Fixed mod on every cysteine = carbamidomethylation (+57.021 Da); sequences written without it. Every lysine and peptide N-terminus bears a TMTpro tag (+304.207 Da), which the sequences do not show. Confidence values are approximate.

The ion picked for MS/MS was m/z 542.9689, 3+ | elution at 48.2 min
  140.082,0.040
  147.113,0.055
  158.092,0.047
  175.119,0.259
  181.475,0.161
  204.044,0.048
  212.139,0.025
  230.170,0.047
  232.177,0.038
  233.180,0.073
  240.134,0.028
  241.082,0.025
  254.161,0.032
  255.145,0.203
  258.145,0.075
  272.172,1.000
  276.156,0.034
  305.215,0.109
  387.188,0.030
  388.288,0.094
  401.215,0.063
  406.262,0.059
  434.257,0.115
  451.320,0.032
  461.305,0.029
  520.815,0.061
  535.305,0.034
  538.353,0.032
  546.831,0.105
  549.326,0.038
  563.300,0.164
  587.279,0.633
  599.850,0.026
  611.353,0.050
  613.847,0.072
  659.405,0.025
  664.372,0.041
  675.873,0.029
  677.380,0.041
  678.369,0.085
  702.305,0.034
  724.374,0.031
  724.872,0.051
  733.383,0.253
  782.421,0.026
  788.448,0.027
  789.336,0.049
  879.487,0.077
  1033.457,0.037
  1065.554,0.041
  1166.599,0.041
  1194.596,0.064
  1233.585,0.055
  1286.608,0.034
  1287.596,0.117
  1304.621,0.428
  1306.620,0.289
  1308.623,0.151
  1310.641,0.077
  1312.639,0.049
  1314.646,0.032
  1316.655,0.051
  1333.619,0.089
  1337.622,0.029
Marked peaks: 158.092 = y1-NH3; 175.119 = y1; 254.161 = y2-H2O; 255.145 = y2-NH3; 272.172 = y2; 305.215 = cleaved tag; 401.215 = y3; 406.262 = b1; 520.815 = b4++; 549.326 = b5++; 587.279 = y5; 613.847 = b6++; 678.369 = b7++; 702.305 = y6; 789.336 = y7
Proposed peptide: TKSN[Deamidated]GEEPR, probability 99%
Modifications: deamidation on N4
Calculated monoisotopic mass: 1625.8870 Da
Error: -1.3 ppm
Cleavages seen: 8 of 8
From protein: Excitatory amino acid transporter 1 (Slc1a3, P56564)
Location: 2-10
Species: Mus musculus

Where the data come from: Species listed for the study: Homo sapiens and Mus musculus. Recorded for this sample: run type: fraction series; material: hippocampus; tmt channels: wild type and Crbn knockout mice (4 each); fraction: 14. The protein sample was treated with trypsin for digestion. Setup: Orbitrap Eclipse, HCD.